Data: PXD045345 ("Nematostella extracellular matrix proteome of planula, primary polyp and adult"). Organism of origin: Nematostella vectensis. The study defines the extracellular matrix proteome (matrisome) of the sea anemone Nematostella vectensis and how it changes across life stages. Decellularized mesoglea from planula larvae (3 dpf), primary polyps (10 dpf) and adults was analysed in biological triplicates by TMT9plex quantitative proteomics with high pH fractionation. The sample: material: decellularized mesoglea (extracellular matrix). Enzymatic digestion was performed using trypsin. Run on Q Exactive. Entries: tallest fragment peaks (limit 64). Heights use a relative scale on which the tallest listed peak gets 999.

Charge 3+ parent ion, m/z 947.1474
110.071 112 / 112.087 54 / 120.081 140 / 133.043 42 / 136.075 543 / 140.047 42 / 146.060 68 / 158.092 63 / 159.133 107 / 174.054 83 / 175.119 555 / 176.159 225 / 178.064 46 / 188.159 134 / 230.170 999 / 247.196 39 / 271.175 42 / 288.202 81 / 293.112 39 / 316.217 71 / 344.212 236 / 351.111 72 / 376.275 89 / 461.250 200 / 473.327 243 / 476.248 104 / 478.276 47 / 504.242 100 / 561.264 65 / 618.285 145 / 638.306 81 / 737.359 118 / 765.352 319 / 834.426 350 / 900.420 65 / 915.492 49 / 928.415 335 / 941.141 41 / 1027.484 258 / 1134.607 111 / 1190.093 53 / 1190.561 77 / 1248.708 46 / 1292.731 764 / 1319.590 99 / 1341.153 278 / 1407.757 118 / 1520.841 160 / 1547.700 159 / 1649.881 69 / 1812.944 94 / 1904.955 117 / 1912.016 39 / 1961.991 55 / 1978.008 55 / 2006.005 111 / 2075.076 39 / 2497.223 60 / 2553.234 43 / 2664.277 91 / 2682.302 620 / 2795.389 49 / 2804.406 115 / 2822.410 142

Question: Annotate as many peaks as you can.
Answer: 175.12 is y1, 288.20 is y2, 478.28 is y3, 638.31 is y4, 834.43 is y6, 1292.73 is y8, 1407.76 is y9, 1520.84 is y10, 1649.88 is y11, 1812.94 is y12, 1912.02 is y13, 2075.08 is y14, 344.21 is b1, 504.24 is b2, 561.26 is b3, 618.29 is b4, 765.35 is b5, 928.42 is b6, 1027.48 is b7, 1319.59 is b9, 1547.70 is b11, 1904.96 is b12, 2006.01 is b13, 158.09 is y1-NH3, 271.18 is y2-NH3, 461.25 is y3-NH3, 316.22 is a1, 476.25 is a2, 737.36 is a5, 900.42 is a6, 1978.01 is a13, 941.14 is prec-H2O^3, 293.11 is internal YE, 351.11 is internal C[+57.0215]W[+3.9949], 112.09 is imm(R-NH3), 120.08 is imm(F), 133.04 is imm(C(cam)), 136.08 is imm(Y), 230.17 is tag ion

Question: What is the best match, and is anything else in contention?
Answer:
#1 [+229.1629]-NC[+57.0215]GGFYVYELDK[+229.1629]TPVC[+57.0215]W[+3.9949]LR, 90%